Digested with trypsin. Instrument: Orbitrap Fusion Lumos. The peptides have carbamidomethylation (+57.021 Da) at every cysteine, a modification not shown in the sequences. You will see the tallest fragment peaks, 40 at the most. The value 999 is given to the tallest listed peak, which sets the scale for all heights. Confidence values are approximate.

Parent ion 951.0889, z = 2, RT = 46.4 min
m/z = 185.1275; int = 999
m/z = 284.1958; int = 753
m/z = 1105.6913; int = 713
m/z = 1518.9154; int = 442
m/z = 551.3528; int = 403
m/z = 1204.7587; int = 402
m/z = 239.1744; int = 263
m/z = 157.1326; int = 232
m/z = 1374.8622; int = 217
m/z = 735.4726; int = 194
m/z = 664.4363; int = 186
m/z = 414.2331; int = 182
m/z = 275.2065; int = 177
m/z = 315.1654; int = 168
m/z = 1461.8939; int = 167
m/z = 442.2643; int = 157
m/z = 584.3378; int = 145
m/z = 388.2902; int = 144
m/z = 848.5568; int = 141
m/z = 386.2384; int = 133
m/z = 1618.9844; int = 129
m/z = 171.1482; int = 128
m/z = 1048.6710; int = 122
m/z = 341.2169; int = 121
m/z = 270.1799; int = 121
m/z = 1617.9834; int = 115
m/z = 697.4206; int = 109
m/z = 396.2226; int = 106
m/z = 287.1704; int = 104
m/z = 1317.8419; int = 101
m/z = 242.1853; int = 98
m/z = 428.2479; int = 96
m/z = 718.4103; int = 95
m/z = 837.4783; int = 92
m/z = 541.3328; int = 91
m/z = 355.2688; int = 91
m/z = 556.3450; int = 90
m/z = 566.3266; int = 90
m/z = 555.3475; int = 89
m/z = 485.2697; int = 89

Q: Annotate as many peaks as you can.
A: 275.21 y2+ +KK, 388.29 y3+ +L, 551.35 y4+ +Y, 664.44 y5+ +I, 735.47 y6+ +A, 848.56 y7+ +L, 1048.67 y9+ +SL, 1105.69 y10+ +G, 1204.76 y11+ +V, 1317.84 y12+ +L, 1374.86 y13+ +G, 1461.89 y14+ +S, 1518.92 y15+ +G, 1617.98 y16+ +V, 185.13 b2+ +IA, 284.20 b3+ +V, 584.34 b7+, 697.42 b8+ +L, 566.33 b7-H2O+, 157.13 a2+, 556.35 a7+, 242.19 int LK, 270.18 int AVV, 315.17 int GSGL, 1618.98 y16+ isotope

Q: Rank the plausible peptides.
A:
  IAVVGSGLVGSLLAIYLKK: 99%

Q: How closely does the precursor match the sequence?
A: Theory gives m/z 951.0953; the error is then -6.8 ppm.